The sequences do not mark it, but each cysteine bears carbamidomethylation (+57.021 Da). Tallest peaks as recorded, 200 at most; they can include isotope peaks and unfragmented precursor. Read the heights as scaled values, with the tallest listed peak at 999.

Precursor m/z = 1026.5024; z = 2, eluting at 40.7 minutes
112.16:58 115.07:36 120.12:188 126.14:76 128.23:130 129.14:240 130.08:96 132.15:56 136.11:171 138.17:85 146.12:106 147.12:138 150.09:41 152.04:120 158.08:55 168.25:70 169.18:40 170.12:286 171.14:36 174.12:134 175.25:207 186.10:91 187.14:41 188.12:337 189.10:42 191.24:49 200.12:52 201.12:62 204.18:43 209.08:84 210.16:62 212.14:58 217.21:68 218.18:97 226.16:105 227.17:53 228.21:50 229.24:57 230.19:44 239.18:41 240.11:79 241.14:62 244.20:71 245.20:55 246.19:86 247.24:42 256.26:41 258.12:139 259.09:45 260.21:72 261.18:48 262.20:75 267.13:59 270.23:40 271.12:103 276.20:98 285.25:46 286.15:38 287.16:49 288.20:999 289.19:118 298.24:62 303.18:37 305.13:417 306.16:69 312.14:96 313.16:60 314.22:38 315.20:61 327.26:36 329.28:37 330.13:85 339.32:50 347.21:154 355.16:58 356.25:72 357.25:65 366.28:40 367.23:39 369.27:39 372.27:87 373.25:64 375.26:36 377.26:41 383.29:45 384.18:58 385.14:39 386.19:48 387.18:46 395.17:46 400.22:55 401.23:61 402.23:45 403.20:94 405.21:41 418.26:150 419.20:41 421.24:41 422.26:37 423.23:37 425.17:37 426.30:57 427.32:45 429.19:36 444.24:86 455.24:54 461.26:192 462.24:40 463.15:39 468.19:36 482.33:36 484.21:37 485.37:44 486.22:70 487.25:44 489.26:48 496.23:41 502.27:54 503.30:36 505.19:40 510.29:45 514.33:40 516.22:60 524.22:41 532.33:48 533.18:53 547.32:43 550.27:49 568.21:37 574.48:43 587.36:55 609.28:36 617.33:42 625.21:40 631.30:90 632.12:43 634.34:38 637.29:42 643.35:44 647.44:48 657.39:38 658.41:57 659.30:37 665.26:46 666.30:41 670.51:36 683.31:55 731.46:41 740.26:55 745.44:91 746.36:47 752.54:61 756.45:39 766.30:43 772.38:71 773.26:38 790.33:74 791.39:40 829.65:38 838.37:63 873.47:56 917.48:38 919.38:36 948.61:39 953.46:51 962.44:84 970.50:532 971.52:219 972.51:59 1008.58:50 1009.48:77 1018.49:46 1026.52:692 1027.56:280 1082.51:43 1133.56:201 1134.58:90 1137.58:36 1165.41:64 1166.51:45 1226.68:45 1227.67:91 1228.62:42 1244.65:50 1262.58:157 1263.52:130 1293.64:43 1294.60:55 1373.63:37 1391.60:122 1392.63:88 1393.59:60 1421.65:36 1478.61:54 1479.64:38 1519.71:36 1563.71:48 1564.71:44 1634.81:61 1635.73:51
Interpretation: NW[Trp->Kynurenin]IDKEEYPQSAAIDLR (90%)
Modified residues: oxidation to kynurenine on W2
Elemental formula: C90H138N24O31
Error: -2.8 ppm
Intensity explained: 31%
Backbone bonds with an ion: 14 of 16
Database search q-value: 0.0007
Residues whose order the peaks leave open: N1-W2, A13-I14
Peak annotations: 175.25: y1, 288.20: y2, 403.20: y3, 587.36: y5, 658.41: y6, 745.44: y7, 873.47: y8, 970.50: y9, 1133.56: y10, 1262.58: y11, 1391.60: y12, 1634.81: y14, 305.13: b2, 418.26: b3, 533.18: b4, 790.33: b6, 919.38: b7, 1082.51: b8, 158.08: y1-NH3, 271.12: y2-NH3, 386.19: y3-NH3, 953.46: y9-NH3, 1244.65: y11-H2O, 1373.63: y12-H2O, 287.16: b2-H2O, 400.22: b3-H2O, 401.23: b3-NH3, 643.35: b5-H2O, 772.38: b6-H2O, 505.19: a4, 136.11: imm. Y, 419.20: b3 M+1, 746.36: y7 M+1, 791.39: b6 M+1, 971.52: y9 M+1, 1134.58: y10 M+1, 1263.52: y11 M+1, 1392.63: y12 M+1, 1635.73: y14 M+1

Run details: Source organism: Escherichia coli. The proteins had been digested by trypsin. MS/MS on Orbitrap Fusion Lumos, fragmentation by HCD. Fragments were measured at unit resolution, so match them within 0.5 m/z.